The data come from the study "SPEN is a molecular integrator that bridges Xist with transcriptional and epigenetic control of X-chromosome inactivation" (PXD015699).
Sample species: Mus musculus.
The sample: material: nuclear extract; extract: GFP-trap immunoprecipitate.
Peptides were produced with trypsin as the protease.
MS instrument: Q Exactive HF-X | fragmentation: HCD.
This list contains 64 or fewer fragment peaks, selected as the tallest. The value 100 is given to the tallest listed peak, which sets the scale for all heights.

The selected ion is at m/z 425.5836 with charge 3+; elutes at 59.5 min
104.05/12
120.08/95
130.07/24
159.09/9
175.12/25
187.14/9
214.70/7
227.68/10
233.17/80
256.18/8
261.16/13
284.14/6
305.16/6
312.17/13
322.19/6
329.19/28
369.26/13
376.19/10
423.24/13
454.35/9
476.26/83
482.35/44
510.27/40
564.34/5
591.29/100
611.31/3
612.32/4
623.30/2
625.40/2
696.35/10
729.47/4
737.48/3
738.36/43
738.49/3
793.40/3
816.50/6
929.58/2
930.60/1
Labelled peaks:
120.08 b(2)-NH3++
159.09 imm(W)
175.12 y(1)+
233.17 b(4)-NH3++
256.18 b(2)+
284.14 PW internal
305.16 y(2)-NH3+
322.19 y(2)+
369.26 b(3)+
423.24 y(3)+
454.35 a(4)+
482.35 b(4)+
510.27 y(4)+
696.35 y(5)+
793.40 y(6)+
Leading candidate: VRILPWSTFR, probability 99%
Share of listed intensity explained: 49% | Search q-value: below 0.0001 | Protein's organism: Mus musculus | Precursor neutral mass: 1273.729 Da | Stretches of unproven order: V1-R2
Probable co-eluting peptide: LFDFPGR (2+), giving b(2)+ 261.16, y(3)+ 329.19, b(3)+ 376.19, y(4)+ 476.26, y(5)+ 591.29, y(6)+ 738.36